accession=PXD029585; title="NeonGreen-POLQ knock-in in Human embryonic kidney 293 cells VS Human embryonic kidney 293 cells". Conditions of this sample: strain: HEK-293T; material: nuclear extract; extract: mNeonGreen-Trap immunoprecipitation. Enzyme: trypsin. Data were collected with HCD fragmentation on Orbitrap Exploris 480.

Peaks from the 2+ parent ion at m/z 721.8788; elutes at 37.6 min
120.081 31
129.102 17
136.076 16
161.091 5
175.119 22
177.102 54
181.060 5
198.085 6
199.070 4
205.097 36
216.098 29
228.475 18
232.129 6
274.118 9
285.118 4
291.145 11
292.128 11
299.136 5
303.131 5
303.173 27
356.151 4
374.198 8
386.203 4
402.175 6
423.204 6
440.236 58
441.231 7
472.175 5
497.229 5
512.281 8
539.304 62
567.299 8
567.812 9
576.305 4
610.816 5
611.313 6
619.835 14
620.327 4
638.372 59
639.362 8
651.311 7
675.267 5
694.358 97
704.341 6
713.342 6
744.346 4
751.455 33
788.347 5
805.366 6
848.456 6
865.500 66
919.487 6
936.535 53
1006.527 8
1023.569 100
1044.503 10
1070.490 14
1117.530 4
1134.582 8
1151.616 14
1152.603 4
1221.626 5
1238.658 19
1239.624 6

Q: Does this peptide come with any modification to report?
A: No modifications to list.

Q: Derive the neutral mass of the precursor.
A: 1441.743 Da = 2 × (m/z − 1.00728).

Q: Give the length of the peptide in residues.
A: It has 13 residues.

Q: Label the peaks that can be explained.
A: y1 (175.119) | y2 (303.173) | y3 (440.236) | y4 (539.304) | y5 (638.372) | y6 (751.455) | y7 (865.500) | y8 (936.535) | y9 (1023.569) | y10 (1151.616) | y11 (1238.658) | y11²⁺ (619.835) | b2 (205.097) | b3 (292.128) | y3-NH3 (423.204) | y11-NH3 (1221.626) | y11-NH3²⁺ (611.313) | b3-H2O (274.118) | b4-H2O (402.175) | b7-NH3 (675.267) | a2 (177.102) | SQ-H2O internal (198.085) | SQ internal (216.098) | SQS-H2O internal (285.118) | SQS internal (303.131) | SANL internal (386.203) | imm(F) (120.081)

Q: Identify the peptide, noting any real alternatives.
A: GFSQSANLVVHQR
P(correct): 99%

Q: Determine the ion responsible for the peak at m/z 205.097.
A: The ion b2 accounts for m/z 205.097: the first 2 residues (GF), charge 1+.